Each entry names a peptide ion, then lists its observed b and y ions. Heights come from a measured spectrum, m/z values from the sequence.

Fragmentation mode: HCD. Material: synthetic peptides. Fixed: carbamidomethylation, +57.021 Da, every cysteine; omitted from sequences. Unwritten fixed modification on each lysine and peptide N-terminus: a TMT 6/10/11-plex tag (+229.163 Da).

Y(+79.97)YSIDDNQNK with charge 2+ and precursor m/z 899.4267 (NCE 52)
1. (376.276,250) <y1+>
2. (473.200,999) <b1+>
3. (490.319,130) <y2+>
4. (618.377,30) <y3+>
5. (636.263,160) <b2+>
6. (723.295,80) <b3+>
7. (732.420,20) <y4+>
8. (836.379,20) <b4+>
9. (847.447,20) <y5+>
10. (951.406,30) <b5+>

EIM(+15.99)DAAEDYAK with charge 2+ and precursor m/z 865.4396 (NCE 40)
1. (359.213,999) <b1+>
2. (376.276,519) <y1+>
3. (447.313,270) <y2+>
4. (472.297,330) <b2+>
5. (610.376,500) <y3+>
6. (725.403,170) <y4+>
7. (734.359,90) <b4+>
8. (805.396,60) <b5+>
9. (854.446,70) <y5+>
10. (925.483,80) <y6+>
11. (996.520,170) <y7+>
12. (1111.547,60) <y8+>
13. (1120.503,30) <b8+>

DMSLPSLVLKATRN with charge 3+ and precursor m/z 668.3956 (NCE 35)
1. (133.061,50) <y1+>
2. (289.162,60) <y2+>
3. (345.197,480) <b1+>
4. (390.210,70) <y3+>
5. (409.756,70) <y5++>
6. (461.247,170) <y4+>
7. (466.298,100) <y6++>
8. (476.238,180) <b2+>
9. (515.832,130) <y7++>
10. (563.270,500) <b3+>
11. (572.374,70) <y8++>
12. (664.417,799) <y10++>
13. (676.354,999) <b4+>
14. (720.959,90) <y11++>
15. (764.475,200) <y12++>
16. (771.970,400) <b10++>
17. (807.489,220) <b11++>
18. (818.505,210) <y5+>
19. (829.995,330) <y13++>
20. (858.013,170) <b12++>
21. (860.439,400) <b6+>
22. (931.589,240) <y6+>
23. (973.523,280) <b7+>
24. (1030.657,170) <y7+>
25. (1072.591,110) <b8+>
26. (1327.826,280) <y10+>

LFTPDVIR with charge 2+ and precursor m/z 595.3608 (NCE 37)
1. (175.119,589) <y1+>
2. (288.203,60) <y2+>
3. (343.254,440) <b1+>
4. (387.271,779) <y3+>
5. (490.323,230) <b2+>
6. (502.298,20) <y4+>
7. (591.370,370) <b3+>
8. (599.351,130) <y5+>
9. (700.399,90) <y6+>
10. (803.450,999) <b5+>
11. (847.467,330) <y7+>
12. (902.518,320) <b6+>
13. (1015.603,100) <b7+>

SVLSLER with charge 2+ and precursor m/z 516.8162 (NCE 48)
1. (175.119,999) <y1+>
2. (304.162,60) <y2+>
3. (317.202,320) <b1+>
4. (416.271,350) <b2+>
5. (504.278,40) <y4+>
6. (529.355,260) <b3+>
7. (616.387,240) <b4+>
8. (716.430,20) <y6+>
9. (729.471,20) <b5+>

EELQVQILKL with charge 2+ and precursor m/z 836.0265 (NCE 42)
1. (359.213,549) <b1+>
2. (488.255,999) <b2+>
3. (489.360,490) <y2+>
4. (601.339,529) <b3+>
5. (602.444,370) <y3+>
6. (715.528,150) <y4+>
7. (729.398,889) <b4+>
8. (770.479,40) <b9++>
9. (828.466,370) <b5+>
10. (843.586,140) <y5+>
11. (942.655,80) <y6+>
12. (956.525,420) <b6+>
13. (1069.609,130) <b7+>
14. (1182.693,60) <b8+>
15. (1312.840,10) <y9+>

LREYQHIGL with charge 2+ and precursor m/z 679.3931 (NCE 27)
1. (302.207,40) <y3+>
2. (439.266,60) <y4+>
3. (460.264,50) <b5++>
4. (499.355,10) <b2+>
5. (528.793,869) <b6++>
6. (567.325,20) <y5+>
7. (585.335,999) <b7++>
8. (613.846,250) <b8++>
9. (628.398,20) <b3+>
10. (730.388,30) <y6+>
11. (791.461,20) <b4+>
12. (919.520,90) <b5+>
13. (1056.579,90) <b6+>